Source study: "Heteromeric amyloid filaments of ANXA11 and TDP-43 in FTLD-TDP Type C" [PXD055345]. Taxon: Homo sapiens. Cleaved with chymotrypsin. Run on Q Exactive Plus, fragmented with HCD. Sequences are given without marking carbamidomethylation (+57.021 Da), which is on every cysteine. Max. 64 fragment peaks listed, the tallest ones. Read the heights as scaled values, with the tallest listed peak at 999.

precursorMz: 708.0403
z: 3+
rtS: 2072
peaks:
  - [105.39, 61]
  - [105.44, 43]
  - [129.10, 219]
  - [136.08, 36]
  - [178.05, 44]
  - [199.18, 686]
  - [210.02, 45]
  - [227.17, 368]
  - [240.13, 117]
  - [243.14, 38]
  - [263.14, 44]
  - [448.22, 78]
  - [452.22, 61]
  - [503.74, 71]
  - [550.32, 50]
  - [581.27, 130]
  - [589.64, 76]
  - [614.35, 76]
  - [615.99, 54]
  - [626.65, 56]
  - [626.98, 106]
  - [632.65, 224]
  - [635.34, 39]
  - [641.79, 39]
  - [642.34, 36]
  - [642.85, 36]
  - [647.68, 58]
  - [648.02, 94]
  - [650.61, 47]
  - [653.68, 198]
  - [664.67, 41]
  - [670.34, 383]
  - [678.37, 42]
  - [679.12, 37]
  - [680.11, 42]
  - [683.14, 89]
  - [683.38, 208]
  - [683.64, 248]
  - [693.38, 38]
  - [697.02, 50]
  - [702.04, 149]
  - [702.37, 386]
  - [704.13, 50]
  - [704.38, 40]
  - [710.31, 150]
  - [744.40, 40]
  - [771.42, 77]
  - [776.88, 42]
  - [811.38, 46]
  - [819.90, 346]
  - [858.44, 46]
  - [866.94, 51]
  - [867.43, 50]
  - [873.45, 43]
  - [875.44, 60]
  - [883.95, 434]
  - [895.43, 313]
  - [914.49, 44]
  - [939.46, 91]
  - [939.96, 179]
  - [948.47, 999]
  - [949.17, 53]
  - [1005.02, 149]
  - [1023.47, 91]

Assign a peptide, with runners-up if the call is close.
LLEKSRICVQGKEERNY (99%)

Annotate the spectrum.
136.08 = imm Y; 199.18 = a2; 227.17 = b2; 243.14 = LE internal; 448.22 = y7^2; 452.22 = y3; 503.74 = y8-17^2; 550.32 = b9^2; 581.27 = y4; 589.64 = y14^3; 614.35 = b10^2; 632.65 = y15^3; 641.79 = y10^2; 642.85 = b11^2; 670.34 = y16^3; 702.04 = precursor-18^3; 702.37 = precursor-17^3; 710.31 = y5; 771.42 = b13^2; 811.38 = y13-17^2; 819.90 = y13^2; 875.44 = y14-17^2; 883.95 = y14^2; 895.43 = y7; 939.46 = y15-18^2; 939.96 = y15-17^2; 948.47 = y15^2; 1005.02 = y16^2; 1023.47 = y8